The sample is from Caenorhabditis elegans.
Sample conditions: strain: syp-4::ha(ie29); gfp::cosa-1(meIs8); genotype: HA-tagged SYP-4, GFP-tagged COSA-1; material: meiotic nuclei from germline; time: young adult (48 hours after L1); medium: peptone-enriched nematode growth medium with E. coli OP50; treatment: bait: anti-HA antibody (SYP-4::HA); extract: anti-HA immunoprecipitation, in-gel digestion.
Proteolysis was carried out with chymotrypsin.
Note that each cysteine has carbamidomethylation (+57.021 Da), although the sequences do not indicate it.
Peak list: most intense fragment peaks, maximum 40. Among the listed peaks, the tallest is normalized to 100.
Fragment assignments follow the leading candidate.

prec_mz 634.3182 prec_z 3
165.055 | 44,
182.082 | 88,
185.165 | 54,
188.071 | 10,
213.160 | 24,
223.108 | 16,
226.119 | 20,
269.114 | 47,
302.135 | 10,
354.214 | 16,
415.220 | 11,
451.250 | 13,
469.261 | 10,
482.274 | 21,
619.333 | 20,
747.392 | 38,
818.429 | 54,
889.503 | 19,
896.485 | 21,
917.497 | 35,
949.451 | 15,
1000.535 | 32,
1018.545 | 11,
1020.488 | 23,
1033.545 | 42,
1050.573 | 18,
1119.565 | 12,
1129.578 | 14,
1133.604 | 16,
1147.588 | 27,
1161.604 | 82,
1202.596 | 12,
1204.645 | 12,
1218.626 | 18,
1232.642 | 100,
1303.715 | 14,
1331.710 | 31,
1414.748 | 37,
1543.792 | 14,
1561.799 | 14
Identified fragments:
* 182.082 = y1
* 269.114 = y2
* 213.160 = b2
* 415.220 = b4
* 896.485 = b8
* 1033.545 = b9
* 1161.604 = b10
* 1232.642 = b11
* 1331.710 = b12
* 1561.799 = b14
* 1414.748 = b13-H2O
* 1543.792 = b14-H2O
* 185.165 = a2
* 1133.604 = a10
* 1204.645 = a11
* 1303.715 = a12
* 302.135 = internal-TEA
* 482.274 = internal-DPRI
* 619.333 = internal-PRIDH
* 747.392 = internal-PRIDHQ
First choice: VISDPRIDHQAVTEASY
Confidence: 99%
Formula: C82H129N23O29; Mass error: +0.1 ppm; Backbone bonds with an ion: 10 of 16; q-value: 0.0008; Taxon: Caenorhabditis elegans